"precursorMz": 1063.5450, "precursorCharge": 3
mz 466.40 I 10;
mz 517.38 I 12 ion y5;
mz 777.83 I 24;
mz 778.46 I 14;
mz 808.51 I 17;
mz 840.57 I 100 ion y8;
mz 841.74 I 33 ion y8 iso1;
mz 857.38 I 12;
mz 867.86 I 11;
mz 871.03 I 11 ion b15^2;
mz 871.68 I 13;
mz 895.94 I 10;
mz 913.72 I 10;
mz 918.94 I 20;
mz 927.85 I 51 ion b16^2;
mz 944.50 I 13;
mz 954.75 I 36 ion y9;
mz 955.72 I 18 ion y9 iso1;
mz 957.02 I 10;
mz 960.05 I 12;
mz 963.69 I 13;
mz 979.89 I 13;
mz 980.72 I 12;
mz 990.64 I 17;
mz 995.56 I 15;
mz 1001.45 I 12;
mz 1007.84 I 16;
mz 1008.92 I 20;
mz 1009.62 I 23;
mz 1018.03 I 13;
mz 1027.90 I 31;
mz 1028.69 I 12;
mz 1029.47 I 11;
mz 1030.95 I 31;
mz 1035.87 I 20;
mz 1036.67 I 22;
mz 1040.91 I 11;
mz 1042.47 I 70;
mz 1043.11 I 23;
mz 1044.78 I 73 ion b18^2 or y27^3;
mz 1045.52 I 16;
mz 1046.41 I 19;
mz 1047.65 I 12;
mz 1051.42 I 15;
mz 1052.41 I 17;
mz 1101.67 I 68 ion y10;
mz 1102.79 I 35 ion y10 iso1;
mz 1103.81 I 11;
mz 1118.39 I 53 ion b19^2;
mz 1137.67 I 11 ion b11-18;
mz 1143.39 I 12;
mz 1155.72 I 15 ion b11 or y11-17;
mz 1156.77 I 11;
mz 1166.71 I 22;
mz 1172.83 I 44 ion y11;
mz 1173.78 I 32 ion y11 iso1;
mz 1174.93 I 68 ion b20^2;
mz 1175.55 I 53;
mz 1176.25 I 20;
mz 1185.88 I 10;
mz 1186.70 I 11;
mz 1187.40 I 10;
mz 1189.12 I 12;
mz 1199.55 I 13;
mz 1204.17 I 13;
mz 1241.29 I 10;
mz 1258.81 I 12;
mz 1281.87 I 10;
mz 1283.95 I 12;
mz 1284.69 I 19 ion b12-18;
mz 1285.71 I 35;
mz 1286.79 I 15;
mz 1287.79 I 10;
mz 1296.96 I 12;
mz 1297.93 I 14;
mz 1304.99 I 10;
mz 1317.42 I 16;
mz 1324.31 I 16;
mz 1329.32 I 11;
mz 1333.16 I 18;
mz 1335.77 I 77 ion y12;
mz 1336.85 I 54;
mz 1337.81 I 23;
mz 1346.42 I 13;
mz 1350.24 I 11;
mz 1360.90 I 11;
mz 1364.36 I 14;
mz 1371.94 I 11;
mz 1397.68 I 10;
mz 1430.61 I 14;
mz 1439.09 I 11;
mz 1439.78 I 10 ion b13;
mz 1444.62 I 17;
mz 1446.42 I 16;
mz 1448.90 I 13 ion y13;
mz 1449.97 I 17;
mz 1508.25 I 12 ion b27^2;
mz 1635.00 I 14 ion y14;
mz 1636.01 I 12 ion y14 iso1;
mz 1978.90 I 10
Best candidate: GILLQANSDKDM(ox)HDWLYAFNPLLAGTIR [confident]
Modified residues: oxidation on M12
Formula: C144H222N38O42S
Monoisotopic mass: 3187.6125 Da
Mass error: +0.2 ppm
Matched intensity: 39%
Bond coverage: 10 of 27
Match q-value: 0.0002
Protein: Kinesin-like protein KIF1A (Kif1a, P33173)
Position in protein: 1655-1682
Organism: Mus musculus
Measured neutral mass: 3187.613 Da

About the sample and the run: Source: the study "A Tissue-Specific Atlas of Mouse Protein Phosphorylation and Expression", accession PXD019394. In terms of species, the sample is from Mus musculus. Experimental condition: run type: fraction series; material: brain; extract: whole proteome, in-gel tryptic digest; fraction: 3. The peptides come from proteins digested with trypsin. The mass spectrometer used was LTQ Orbitrap, with CID as the fragmentation method. Fragment tolerance: 0.5 m/z.